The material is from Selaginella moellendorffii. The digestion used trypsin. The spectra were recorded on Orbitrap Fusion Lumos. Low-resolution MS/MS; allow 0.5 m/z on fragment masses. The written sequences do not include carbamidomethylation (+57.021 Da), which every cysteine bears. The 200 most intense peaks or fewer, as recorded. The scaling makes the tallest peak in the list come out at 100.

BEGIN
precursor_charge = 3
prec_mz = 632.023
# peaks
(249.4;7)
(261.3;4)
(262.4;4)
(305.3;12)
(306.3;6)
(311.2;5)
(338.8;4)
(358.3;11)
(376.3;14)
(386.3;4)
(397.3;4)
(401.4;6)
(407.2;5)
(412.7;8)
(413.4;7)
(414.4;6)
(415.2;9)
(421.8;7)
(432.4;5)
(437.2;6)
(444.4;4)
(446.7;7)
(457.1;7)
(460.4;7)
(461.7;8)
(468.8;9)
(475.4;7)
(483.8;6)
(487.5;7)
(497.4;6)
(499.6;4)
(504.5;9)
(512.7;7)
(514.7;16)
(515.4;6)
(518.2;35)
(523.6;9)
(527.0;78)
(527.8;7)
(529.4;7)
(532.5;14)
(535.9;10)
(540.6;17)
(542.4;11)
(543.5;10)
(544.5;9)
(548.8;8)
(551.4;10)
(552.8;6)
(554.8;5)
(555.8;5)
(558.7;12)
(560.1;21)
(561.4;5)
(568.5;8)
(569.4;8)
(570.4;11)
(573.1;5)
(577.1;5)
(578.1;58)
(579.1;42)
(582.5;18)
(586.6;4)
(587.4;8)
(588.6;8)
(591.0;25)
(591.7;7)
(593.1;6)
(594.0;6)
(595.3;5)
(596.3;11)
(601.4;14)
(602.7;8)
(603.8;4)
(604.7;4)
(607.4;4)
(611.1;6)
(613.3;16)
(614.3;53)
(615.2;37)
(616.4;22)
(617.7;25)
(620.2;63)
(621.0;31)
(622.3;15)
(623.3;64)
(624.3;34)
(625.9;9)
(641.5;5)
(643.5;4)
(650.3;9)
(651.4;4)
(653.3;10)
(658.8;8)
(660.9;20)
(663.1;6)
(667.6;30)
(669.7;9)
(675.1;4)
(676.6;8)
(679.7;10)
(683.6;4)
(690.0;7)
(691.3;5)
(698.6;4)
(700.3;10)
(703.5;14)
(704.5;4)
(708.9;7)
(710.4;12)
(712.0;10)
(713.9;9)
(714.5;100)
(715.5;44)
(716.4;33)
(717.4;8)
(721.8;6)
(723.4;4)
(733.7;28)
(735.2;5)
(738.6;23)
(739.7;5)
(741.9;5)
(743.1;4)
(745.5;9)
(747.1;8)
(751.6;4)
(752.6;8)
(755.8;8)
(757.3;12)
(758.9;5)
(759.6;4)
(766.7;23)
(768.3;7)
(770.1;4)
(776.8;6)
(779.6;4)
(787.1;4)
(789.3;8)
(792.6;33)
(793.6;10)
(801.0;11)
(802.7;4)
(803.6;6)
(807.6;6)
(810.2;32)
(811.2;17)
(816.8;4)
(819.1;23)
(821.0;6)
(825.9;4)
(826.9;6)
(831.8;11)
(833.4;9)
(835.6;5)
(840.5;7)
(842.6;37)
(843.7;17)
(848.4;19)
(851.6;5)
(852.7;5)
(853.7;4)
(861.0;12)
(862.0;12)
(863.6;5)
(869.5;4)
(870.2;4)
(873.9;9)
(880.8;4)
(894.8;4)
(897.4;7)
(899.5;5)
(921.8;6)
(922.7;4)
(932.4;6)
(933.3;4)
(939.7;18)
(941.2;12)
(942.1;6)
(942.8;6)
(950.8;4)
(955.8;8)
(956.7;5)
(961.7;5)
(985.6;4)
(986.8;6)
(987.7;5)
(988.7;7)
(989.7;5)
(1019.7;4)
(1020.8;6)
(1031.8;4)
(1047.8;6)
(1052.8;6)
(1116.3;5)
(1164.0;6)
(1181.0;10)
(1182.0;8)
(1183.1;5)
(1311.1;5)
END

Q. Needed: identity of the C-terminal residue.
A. Arginine, i.e. R.

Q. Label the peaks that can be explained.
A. 376.3 [y4] | 504.5 [y5] | 518.2 [b10-H2O 2+] | 527.0 [b10 2+] | 551.4 [b5-NH3] | 568.5 [b5] | 591.0 [b11 2+] | 614.3 [y12 2+] | 667.6 [b6] | 714.5 [y7] | 715.5 [y7 iso1] | 738.6 [b7] | 739.7 [b7 iso1] | 842.6 [y8] | 843.7 [y8 iso1] | 939.7 [b9] | 955.8 [y9] | 956.7 [y9 iso1] | 1052.8 [b10]

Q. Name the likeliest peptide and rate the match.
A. QIVNLVASNIQPLQSGGR
Probability correct: 99%

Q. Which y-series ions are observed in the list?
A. y4, y5, y7, y8, y9 and y12.

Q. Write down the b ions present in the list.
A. b5, b6, b7, b9, b10 and b11.

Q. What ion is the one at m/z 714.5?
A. m/z 714.5 is y7: the last 7 residues (PLQSGGR), charge 1+.